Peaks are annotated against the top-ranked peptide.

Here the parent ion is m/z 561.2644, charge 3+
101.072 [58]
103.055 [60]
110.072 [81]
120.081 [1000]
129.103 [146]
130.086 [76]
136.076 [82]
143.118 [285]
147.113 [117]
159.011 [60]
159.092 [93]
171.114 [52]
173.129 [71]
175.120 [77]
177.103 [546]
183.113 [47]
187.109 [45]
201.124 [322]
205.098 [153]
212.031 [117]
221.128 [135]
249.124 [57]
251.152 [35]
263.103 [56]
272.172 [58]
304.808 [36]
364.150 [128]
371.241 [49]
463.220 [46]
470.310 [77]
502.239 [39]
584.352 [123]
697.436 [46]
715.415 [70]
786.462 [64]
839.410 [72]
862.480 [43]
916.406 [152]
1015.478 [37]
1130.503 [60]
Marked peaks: 147.113 y1 | 502.239 y4 | 916.406 y7 | 1015.478 y8 | 1130.503 y9 | 205.098 b2 | 129.103 y1-H2O | 130.086 y1-NH3 | 177.103 a2 | 173.129 int VT-CO | 183.113 int VT-H2O | 201.124 int VT | 221.128 int TF-CO | 249.124 int TF | 263.103 int FD | 364.150 int TFD | 463.220 int VTFD | 110.072 imm(H) | 120.081 imm(F) | 159.092 imm(W)
Likeliest peptide: GFVTFDVWNNSHMK (fairly high)
Modifications: none
Formula: C77H108N20O21S
Monoisotopic mass: 1680.7719 Da
Bond coverage: 6 of 13
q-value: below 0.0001
Order taken from the database: G1-F2, V3-F5, W8-N10, S11-M13

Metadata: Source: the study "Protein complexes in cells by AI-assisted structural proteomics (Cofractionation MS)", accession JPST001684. Species: Bacillus subtilis subsp. subtilis str. 168. Conditions of this sample: strain: 168. Digest: trypsin. Data acquired on Q Exactive.